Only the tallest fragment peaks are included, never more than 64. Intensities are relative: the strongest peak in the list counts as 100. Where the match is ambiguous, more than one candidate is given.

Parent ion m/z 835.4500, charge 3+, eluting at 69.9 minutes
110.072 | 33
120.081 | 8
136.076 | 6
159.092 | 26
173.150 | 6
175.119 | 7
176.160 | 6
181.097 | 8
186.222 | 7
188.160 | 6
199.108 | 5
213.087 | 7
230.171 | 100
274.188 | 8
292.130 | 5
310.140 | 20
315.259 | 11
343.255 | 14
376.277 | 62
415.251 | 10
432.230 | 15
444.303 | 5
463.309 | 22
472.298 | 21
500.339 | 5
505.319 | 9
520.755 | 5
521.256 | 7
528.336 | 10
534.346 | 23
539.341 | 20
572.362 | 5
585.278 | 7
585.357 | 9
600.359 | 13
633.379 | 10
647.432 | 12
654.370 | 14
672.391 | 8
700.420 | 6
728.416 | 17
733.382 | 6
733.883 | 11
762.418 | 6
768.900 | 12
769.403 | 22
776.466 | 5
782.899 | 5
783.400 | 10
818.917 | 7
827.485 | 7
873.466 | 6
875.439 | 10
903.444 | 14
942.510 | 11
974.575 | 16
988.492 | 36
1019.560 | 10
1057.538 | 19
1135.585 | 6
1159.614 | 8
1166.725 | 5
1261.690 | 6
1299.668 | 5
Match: [TMT6plex]-GQLGSSNDWQLDPTELASK[TMT6plex] (fairly high)
Monoisotopic mass: 2503.2960 Da
Precursor mass error: +12.8 ppm
Bonds covered: 12 of 18
Stretches of unproven order: G1-Q2, S6-N7, W9-D12, P13-T14
Interpreted peaks:
y1 376.277
y2 463.309
y3 534.346
y4 647.432
y5 776.466
y7 974.575
b2 415.251
b3 528.336
b4 585.357
b5 672.391
b7 873.466
b8 988.492
a3 500.339
imm. W 159.092
cleaved tag 230.171

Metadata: The material is from Mus musculus. Conditions of this sample: material: skeletal muscle. Digestion was done with trypsin. Acquired on Q Exactive HF.